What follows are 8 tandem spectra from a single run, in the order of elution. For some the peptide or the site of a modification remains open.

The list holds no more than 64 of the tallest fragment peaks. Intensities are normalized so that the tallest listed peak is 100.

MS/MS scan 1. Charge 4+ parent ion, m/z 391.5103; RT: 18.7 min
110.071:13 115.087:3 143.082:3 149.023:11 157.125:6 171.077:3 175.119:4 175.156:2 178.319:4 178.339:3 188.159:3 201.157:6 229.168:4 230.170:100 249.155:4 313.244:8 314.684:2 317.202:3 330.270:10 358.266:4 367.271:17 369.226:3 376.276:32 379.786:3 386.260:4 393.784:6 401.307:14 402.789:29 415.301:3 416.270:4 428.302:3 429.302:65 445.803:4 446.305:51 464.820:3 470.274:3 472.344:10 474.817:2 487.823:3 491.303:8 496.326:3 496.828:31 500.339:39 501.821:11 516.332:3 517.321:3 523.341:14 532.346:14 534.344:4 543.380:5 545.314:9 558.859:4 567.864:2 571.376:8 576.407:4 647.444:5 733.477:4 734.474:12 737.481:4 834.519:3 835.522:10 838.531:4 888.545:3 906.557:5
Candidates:
1. K[TMT6plex]AAATSAK[TMT6plex]K[TMT6plex]: 98%
Modifications: a TMT 6/10/11-plex tag on K1, a TMT 6/10/11-plex tag on K8 and a TMT 6/10/11-plex tag on K9 | Intensity explained: 69% | Cleavages seen: 7 of 8 | Organism: Homo sapiens
Fragment annotation:
110.071 13 ?
115.087 3 AA-CO internal
143.082 3 AA internal
149.023 11 ?
157.125 6 ?
171.077 3 ?
175.119 4 ?
175.156 2 ?
178.319 4 ?
178.339 3 ?
188.159 3 ?
201.157 6 ?
229.168 4 ?
230.170 100 intact tag
249.155 4 ?
313.244 8 ?
314.684 2 ?
317.202 3 ?
330.270 10 a1
358.266 4 y1-H2O
367.271 17 y2^2+
369.226 3 ?
376.276 32 y1
379.786 3 ?
386.260 4 ?
393.784 6 ?
401.307 14 a2
402.789 29 y3^2+
415.301 3 ?
416.270 4 ?
428.302 3 ?
429.302 65 b2
445.803 4 ?
446.305 51 y4^2+
464.820 3 ?
470.274 3 ?
472.344 10 a3
474.817 2 ?
487.823 3 y5-H2O^2+
491.303 8 ?
496.326 3 ?
496.828 31 y5^2+
500.339 39 b3
501.821 11 ?
516.332 3 SAK[TMT6plex] internal
517.321 3 ?
523.341 14 y6-H2O^2+
532.346 14 y6^2+
534.344 4 ?
543.380 5 a4
545.314 9 ?
558.859 4 y7-H2O^2+
567.864 2 y7^2+
571.376 8 b4
576.407 4 ?
647.444 5 ?
733.477 4 ?
734.474 12 ?
737.481 4 ?
834.519 3 ?
835.522 10 ?
838.531 4 ?
888.545 3 ?
906.557 5 ?

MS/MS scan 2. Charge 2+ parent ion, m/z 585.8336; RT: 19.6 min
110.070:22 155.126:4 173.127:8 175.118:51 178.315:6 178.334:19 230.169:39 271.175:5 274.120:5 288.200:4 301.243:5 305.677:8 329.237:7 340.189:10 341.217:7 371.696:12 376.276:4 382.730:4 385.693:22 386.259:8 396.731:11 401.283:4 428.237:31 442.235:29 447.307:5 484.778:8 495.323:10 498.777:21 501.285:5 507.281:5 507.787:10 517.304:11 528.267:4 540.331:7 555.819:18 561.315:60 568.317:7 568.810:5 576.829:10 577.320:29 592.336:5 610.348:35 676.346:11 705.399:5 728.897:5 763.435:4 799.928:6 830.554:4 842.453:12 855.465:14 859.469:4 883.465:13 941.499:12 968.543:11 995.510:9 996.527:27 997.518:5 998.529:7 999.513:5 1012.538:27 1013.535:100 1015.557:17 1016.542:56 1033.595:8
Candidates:
1. HK[TMT6plex]DC[Carbamidomethyl]LLR: 99%
Modifications: a TMT 6/10/11-plex tag on K2 and carbamidomethylation on C4 | Intensity explained: 43% | Cleavages seen: 6 of 6 | Organism: Homo sapiens
Fragment annotation:
110.070 22 imm H
155.126 4 ?
173.127 8 ?
175.118 51 y1
178.315 6 ?
178.334 19 ?
230.169 39 intact tag
271.175 5 y2-NH3
274.120 5 ?
288.200 4 y2
301.243 5 ?
305.677 8 ?
329.237 7 ?
340.189 10 ?
341.217 7 ?
371.696 12 ?
376.276 4 ?
382.730 4 ?
385.693 22 b4^2+
386.259 8 ?
396.731 11 ?
401.283 4 y3
428.237 31 ?
442.235 29 b5^2+
447.307 5 ?
484.778 8 ?
495.323 10 b2
498.777 21 b6^2+
501.285 5 ?
507.281 5 ?
507.787 10 ?
517.304 11 y6^2+
528.267 4 ?
540.331 7 ?
555.819 18 ?
561.315 60 y4
568.317 7 ?
568.810 5 ?
576.829 10 precursor-H2O^2+
577.320 29 precursor-NH3^2+
592.336 5 b3-H2O
610.348 35 b3
676.346 11 y5
705.399 5 ?
728.897 5 ?
763.435 4 ?
799.928 6 ?
830.554 4 ?
842.453 12 ?
855.465 14 a5
859.469 4 ?
883.465 13 b5
941.499 12 ?
968.543 11 ?
995.510 9 ?
996.527 27 ?
997.518 5 ?
998.529 7 ?
999.513 5 ?
1012.538 27 ?
1013.535 100 ?
1015.557 17 ?
1016.542 56 ?
1033.595 8 y6

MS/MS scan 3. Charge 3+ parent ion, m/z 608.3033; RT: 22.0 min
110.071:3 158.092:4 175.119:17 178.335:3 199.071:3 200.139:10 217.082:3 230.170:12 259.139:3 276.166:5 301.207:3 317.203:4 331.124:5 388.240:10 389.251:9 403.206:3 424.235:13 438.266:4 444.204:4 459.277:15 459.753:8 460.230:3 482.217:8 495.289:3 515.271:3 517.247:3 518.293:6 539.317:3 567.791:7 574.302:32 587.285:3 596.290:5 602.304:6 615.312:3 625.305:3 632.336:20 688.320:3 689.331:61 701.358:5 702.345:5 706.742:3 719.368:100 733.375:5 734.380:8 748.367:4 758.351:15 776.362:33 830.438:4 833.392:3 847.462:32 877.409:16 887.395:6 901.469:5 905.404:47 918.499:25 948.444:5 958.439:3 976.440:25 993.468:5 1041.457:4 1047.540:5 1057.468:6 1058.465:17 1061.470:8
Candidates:
1. SAADDSEAK[TMT6plex]SNELTR: 90%
Modifications: a TMT 6/10/11-plex tag on K9 | Intensity explained: 30% | Cleavages seen: 6 of 14 | Organism: Homo sapiens
Fragment annotation:
110.071 3 ?
158.092 4 y1-NH3
175.119 17 y1
178.335 3 ?
199.071 3 ?
200.139 10 ?
217.082 3 ?
230.170 12 intact tag
259.139 3 y2-NH3
276.166 5 y2
301.207 3 ?
317.203 4 ?
331.124 5 SNE internal
388.240 10 ?
389.251 9 y3
403.206 3 ?
424.235 13 ?
438.266 4 ?
444.204 4 ?
459.277 15 ?
459.753 8 ?
460.230 3 ?
482.217 8 ?
495.289 3 ?
515.271 3 ?
517.247 3 ?
518.293 6 y4
539.317 3 ?
567.791 7 ?
574.302 32 ?
587.285 3 b10-H2O^2+
596.290 5 b10^2+
602.304 6 precursor-H2O^3+
615.312 3 y5-NH3
625.305 3 ?
632.336 20 y5
688.320 3 ?
689.331 61 ?
701.358 5 y6-H2O
702.345 5 y6-NH3
706.742 3 ?
719.368 100 y6
733.375 5 ?
734.380 8 ?
748.367 4 ?
758.351 15 ?
776.362 33 ?
830.438 4 ?
833.392 3 ?
847.462 32 ?
877.409 16 ?
887.395 6 ?
901.469 5 ?
905.404 47 ?
918.499 25 ?
948.444 5 ?
958.439 3 ?
976.440 25 ?
993.468 5 ?
1041.457 4 ?
1047.540 5 ?
1057.468 6 ?
1058.465 17 ?
1061.470 8 ?

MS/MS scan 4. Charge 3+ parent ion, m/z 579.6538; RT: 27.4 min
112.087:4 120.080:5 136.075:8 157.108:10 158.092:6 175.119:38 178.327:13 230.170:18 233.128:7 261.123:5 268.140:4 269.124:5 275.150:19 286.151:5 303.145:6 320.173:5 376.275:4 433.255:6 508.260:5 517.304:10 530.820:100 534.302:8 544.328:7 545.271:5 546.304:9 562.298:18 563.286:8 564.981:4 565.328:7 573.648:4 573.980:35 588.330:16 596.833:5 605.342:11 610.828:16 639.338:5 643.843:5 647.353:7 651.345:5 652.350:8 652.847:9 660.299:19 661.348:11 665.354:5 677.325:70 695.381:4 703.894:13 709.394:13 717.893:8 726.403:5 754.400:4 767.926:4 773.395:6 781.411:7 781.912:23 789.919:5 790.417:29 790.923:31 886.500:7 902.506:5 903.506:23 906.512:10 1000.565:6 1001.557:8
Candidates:
1. RYLESLGEEQRK[TMT6plex]: 65%
2. something unlisted: 35%
Fragment annotation:
112.087 4 imm R-NH3
120.080 5 ?
136.075 8 imm Y
157.108 10 ?
158.092 6 ?
175.119 38 ?
178.327 13 ?
230.170 18 intact tag
233.128 7 ?
261.123 5 ?
268.140 4 ?
269.124 5 ?
275.150 19 ?
286.151 5 ?
303.145 6 b2-NH3
320.173 5 b2
376.275 4 y1
433.255 6 b3
508.260 5 ?
517.304 10 ?
530.820 100 ?
534.302 8 a4
544.328 7 ?
545.271 5 b4-NH3
546.304 9 ?
562.298 18 b4
563.286 8 ?
564.981 4 ?
565.328 7 ?
573.648 4 precursor-H2O^3+
573.980 35 precursor-NH3^3+
588.330 16 y8^2+
596.833 5 ?
605.342 11 ?
610.828 16 ?
639.338 5 ?
643.843 5 y9-H2O^2+
647.353 7 ?
651.345 5 ?
652.350 8 ?
652.847 9 y9^2+
660.299 19 ?
661.348 11 ?
665.354 5 ?
677.325 70 ?
695.381 4 ?
703.894 13 ?
709.394 13 y10^2+
717.893 8 ?
726.403 5 ?
754.400 4 ?
767.926 4 ?
773.395 6 ?
781.411 7 ?
781.912 23 y11-H2O^2+
789.919 5 ?
790.417 29 ?
790.923 31 y11^2+
886.500 7 ?
902.506 5 ?
903.506 23 ?
906.512 10 ?
1000.565 6 ?
1001.557 8 ?

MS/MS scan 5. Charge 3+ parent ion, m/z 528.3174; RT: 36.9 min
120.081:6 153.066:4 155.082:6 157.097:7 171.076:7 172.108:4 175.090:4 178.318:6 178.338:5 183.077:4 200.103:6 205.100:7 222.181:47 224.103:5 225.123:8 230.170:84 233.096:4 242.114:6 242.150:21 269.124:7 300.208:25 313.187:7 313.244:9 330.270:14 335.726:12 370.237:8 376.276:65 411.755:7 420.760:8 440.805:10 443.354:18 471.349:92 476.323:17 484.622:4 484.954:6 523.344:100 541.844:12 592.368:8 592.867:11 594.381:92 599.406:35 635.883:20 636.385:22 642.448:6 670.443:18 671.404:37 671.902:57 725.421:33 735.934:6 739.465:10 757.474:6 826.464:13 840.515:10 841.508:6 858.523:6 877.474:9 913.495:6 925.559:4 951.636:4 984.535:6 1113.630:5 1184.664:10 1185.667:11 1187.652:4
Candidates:
1. K[TMT6plex]IQASTMAFK[TMT6plex]: 85%
2. [TMT6plex]-KIQASTMAFK[TMT6plex]: 10%
These differ only in where the modification sits.
Modifications: a TMT 6/10/11-plex tag on K1 and a TMT 6/10/11-plex tag on K10 | Intensity explained: 65% | Cleavages seen: 8 of 9 | Organism: Homo sapiens
Fragment annotation for the first candidate:
120.081 6 imm F
153.066 4 ?
155.082 6 ?
157.097 7 ?
171.076 7 ?
172.108 4 QA-CO internal
175.090 4 ?
178.318 6 ?
178.338 5 ?
183.077 4 ?
200.103 6 QA internal
205.100 7 TM-CO internal
222.181 47 ?
224.103 5 ?
225.123 8 ?
230.170 84 intact tag
233.096 4 TM internal
242.114 6 ?
242.150 21 IQ internal
269.124 7 ?
300.208 25 b3^2+
313.187 7 IQA internal
313.244 9 ?
330.270 14 a1
335.726 12 b4^2+
370.237 8 b5-H2O^2+
376.276 65 y1
411.755 7 ?
420.760 8 b6-H2O^2+
440.805 10 ?
443.354 18 a2
471.349 92 b2
476.323 17 ?
484.622 4 ?
484.954 6 ?
523.344 100 y2
541.844 12 ?
592.368 8 ?
592.867 11 ?
594.381 92 y3
599.406 35 b3
635.883 20 ?
636.385 22 ?
642.448 6 a4
670.443 18 b4
671.404 37 ?
671.902 57 ?
725.421 33 y4
735.934 6 ?
739.465 10 b5-H2O
757.474 6 b5
826.464 13 y5
840.515 10 b6-H2O
841.508 6 ?
858.523 6 b6
877.474 9 ?
913.495 6 y6
925.559 4 ?
951.636 4 ?
984.535 6 y7
1113.630 5 ?
1184.664 10 ?
1185.667 11 ?
1187.652 4 ?

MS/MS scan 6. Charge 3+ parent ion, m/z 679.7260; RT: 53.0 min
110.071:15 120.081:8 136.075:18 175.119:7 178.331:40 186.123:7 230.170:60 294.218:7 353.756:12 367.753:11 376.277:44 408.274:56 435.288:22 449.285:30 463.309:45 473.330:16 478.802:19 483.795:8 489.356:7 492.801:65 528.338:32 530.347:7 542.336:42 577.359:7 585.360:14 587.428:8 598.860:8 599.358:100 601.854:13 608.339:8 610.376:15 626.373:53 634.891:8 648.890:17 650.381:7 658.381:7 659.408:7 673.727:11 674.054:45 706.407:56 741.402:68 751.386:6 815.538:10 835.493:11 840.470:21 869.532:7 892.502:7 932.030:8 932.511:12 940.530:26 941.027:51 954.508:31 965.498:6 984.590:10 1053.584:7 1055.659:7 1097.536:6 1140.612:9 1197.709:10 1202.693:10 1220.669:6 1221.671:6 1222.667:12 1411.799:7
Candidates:
1. [TMT6plex]-K[TMT6plex]FYSVNVDYSK[TMT6plex]: 99%
Modifications: a TMT 6/10/11-plex tag on the N-terminus, a TMT 6/10/11-plex tag on K1 and a TMT 6/10/11-plex tag on K11 | Intensity explained: 60% | Cleavages seen: 10 of 10 | Organism: Homo sapiens
Fragment annotation:
110.071 15 ?
120.081 8 imm F
136.075 18 imm Y
175.119 7 ?
178.331 40 ?
186.123 7 ?
230.170 60 intact tag
294.218 7 b1^2+
353.756 12 ?
367.753 11 b2^2+
376.277 44 y1
408.274 56 ?
435.288 22 ?
449.285 30 b3^2+
463.309 45 y2
473.330 16 ?
478.802 19 ?
483.795 8 b4-H2O^2+
489.356 7 ?
492.801 65 b4^2+
528.338 32 ?
530.347 7 ?
542.336 42 b5^2+
577.359 7 ?
585.360 14 ?
587.428 8 b1
598.860 8 ?
599.358 100 b6^2+
601.854 13 ?
608.339 8 ?
610.376 15 ?
626.373 53 y3
634.891 8 ?
648.890 17 b7^2+
650.381 7 ?
658.381 7 ?
659.408 7 ?
673.727 11 precursor-H2O^3+
674.054 45 precursor-NH3^3+
706.407 56 b8^2+
741.402 68 y4
751.386 6 ?
815.538 10 ?
835.493 11 ?
840.470 21 y5
869.532 7 ?
892.502 7 ?
932.030 8 ?
932.511 12 ?
940.530 26 ?
941.027 51 ?
954.508 31 y6
965.498 6 ?
984.590 10 b4
1053.584 7 y7
1055.659 7 ?
1097.536 6 ?
1140.612 9 y8
1197.709 10 b6
1202.693 10 ?
1220.669 6 ?
1221.671 6 ?
1222.667 12 ?
1411.799 7 b8

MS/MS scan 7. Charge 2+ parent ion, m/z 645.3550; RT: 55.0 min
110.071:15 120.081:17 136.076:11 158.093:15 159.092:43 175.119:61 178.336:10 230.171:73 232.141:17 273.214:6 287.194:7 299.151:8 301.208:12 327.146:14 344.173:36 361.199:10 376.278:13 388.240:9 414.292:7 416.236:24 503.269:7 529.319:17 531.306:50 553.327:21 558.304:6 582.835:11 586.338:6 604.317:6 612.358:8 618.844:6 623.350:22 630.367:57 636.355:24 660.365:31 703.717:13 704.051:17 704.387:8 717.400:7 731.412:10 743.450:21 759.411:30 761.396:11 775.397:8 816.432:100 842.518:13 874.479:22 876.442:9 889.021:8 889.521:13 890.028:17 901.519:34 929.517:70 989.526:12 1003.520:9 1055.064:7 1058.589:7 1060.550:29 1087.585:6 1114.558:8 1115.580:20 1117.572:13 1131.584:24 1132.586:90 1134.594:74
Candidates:
1. [TMT6plex]-GELTEGIWR: 99%
Modifications: a TMT 6/10/11-plex tag on the N-terminus | Intensity explained: 52% | Cleavages seen: 8 of 8 | Organism: Homo sapiens
Fragment annotation:
110.071 15 ?
120.081 17 ?
136.076 11 ?
158.093 15 y1-NH3
159.092 43 imm W
175.119 61 y1
178.336 10 ?
230.171 73 intact tag
232.141 17 ?
273.214 6 ?
287.194 7 b1
299.151 8 ?
301.208 12 ?
327.146 14 ?
344.173 36 y2-NH3
361.199 10 y2
376.278 13 ?
388.240 9 a2
414.292 7 ?
416.236 24 b2
503.269 7 ?
529.319 17 b3
531.306 50 y4
553.327 21 ?
558.304 6 ?
582.835 11 ?
586.338 6 ?
604.317 6 ?
612.358 8 b4-H2O
618.844 6 ?
623.350 22 ?
630.367 57 b4
636.355 24 precursor-H2O^2+
660.365 31 ?
703.717 13 ?
704.051 17 ?
704.387 8 ?
717.400 7 ?
731.412 10 a5
743.450 21 ?
759.411 30 b5
761.396 11 y6
775.397 8 ?
816.432 100 b6
842.518 13 ?
874.479 22 y7
876.442 9 ?
889.021 8 ?
889.521 13 ?
890.028 17 ?
901.519 34 a7
929.517 70 b7
989.526 12 ?
1003.520 9 y8
1055.064 7 ?
1058.589 7 ?
1060.550 29 ?
1087.585 6 ?
1114.558 8 ?
1115.580 20 ?
1117.572 13 ?
1131.584 24 ?
1132.586 90 ?
1134.594 74 ?

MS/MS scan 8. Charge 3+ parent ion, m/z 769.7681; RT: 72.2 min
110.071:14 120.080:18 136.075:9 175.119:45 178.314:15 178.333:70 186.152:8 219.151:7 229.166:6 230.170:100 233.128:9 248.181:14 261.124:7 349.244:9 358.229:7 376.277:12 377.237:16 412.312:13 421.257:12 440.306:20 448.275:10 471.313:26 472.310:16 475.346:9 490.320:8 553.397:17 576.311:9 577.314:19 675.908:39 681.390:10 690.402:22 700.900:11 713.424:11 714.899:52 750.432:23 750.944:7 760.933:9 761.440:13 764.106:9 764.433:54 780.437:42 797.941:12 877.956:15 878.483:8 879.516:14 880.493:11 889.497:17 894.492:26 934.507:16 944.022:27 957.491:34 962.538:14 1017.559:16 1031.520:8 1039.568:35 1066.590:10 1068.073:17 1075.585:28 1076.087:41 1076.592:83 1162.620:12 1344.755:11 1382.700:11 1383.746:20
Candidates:
1. [TMT6plex]-PLLC[Carbamidomethyl]EDK[TMT6plex]NVPYVFVR: 99%
Modifications: a TMT 6/10/11-plex tag on the N-terminus, carbamidomethylation on C4 and a TMT 6/10/11-plex tag on K7 | Intensity explained: 44% | Cleavages seen: 10 of 14 | Organism: Homo sapiens
Fragment annotation:
110.071 14 ?
120.080 18 imm F
136.075 9 imm Y
175.119 45 y1
178.314 15 ?
178.333 70 ?
186.152 8 ?
219.151 7 ?
229.166 6 ?
230.170 100 intact tag
233.128 9 ?
248.181 14 ?
261.124 7 ?
349.244 9 ?
358.229 7 ?
376.277 12 ?
377.237 16 ?
412.312 13 a2
421.257 12 y3
440.306 20 b2
448.275 10 ?
471.313 26 ?
472.310 16 ?
475.346 9 ?
490.320 8 ?
553.397 17 ?
576.311 9 ?
577.314 19 ?
675.908 39 y9^2+
681.390 10 ?
690.402 22 ?
700.900 11 ?
713.424 11 b4
714.899 52 b8^2+
750.432 23 ?
750.944 7 ?
760.933 9 ?
761.440 13 ?
764.106 9 ?
764.433 54 b9^2+
780.437 42 y6
797.941 12 y11^2+
877.956 15 y12^2+
878.483 8 ?
879.516 14 y7
880.493 11 ?
889.497 17 ?
894.492 26 b11^2+
934.507 16 y13^2+
944.022 27 b12^2+
957.491 34 b6
962.538 14 ?
1017.559 16 b13^2+
1031.520 8 ?
1039.568 35 ?
1066.590 10 ?
1068.073 17 ?
1075.585 28 ?
1076.087 41 ?
1076.592 83 ?
1162.620 12 ?
1344.755 11 ?
1382.700 11 ?
1383.746 20 ?

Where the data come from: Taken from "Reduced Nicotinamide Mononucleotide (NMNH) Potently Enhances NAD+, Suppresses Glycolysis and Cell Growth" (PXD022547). This one is from Homo sapiens. Conditions of this sample: material: cultured cells. Enzyme used for proteolysis: trypsin. These are HCD spectra acquired on Orbitrap Fusion Lumos.